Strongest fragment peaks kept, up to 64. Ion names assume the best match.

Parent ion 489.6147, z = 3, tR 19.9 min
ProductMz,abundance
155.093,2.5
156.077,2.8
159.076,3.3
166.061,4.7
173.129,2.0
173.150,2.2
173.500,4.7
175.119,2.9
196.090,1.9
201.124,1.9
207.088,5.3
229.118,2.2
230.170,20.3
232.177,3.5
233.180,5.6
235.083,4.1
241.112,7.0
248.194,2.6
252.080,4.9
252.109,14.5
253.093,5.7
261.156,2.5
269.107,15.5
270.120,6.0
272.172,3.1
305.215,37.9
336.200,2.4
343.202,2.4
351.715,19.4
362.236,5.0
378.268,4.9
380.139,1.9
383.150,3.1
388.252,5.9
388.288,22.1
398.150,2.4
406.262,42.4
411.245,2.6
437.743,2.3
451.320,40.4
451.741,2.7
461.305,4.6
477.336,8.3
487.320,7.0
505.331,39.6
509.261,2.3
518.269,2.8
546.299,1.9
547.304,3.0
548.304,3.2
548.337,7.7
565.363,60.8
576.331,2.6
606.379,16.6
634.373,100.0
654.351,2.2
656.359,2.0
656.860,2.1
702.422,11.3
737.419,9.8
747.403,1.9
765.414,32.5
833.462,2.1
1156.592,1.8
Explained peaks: b3+ = 634.373, y2+ = 565.363, b1+ = 406.262, y1+ = 451.320, b2+ = 505.331, intact tag = 305.215, b4+ = 765.414, y3++ = 351.715, a3+ = 606.379, int(MH) = 269.107, int(HN) = 252.109, y3+ = 702.422, a4+ = 737.419, a2+ = 477.336, y2-NH3+ = 548.337, b2-H2O+ = 487.320, int(MH-CO) = 241.112, a1+ = 378.268, int(MHN) = 383.150, b5++ = 451.741, y3-NH3++ = 343.202, int(EMH) = 398.150, int(VE) = 229.118, y4+ = 833.462, int(EMH-H2O) = 380.139, int(VE-CO) = 201.124, b4-H2O+ = 747.403
Candidate peptides:
1) [TMTpro]-TVEMHNK[TMTpro]: very strong, 99%
Modified residues: a TMTpro tag on the N-terminus and a TMTpro tag on K7
Formula: C51[13C]14H109N13[15N]4O18S
Calculated monoisotopic mass: 1465.8208 Da
Backbone bonds with an ion: 6 of 6
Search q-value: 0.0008
Measured neutral mass: 1465.822 Da
Residues whose order the peaks leave open: none

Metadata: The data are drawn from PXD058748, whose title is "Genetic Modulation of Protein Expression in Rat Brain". Origin (species): Rattus norvegicus. Experimental condition: material: whole brain. Digest: trypsin. Data were collected with HCD fragmentation on Orbitrap Fusion.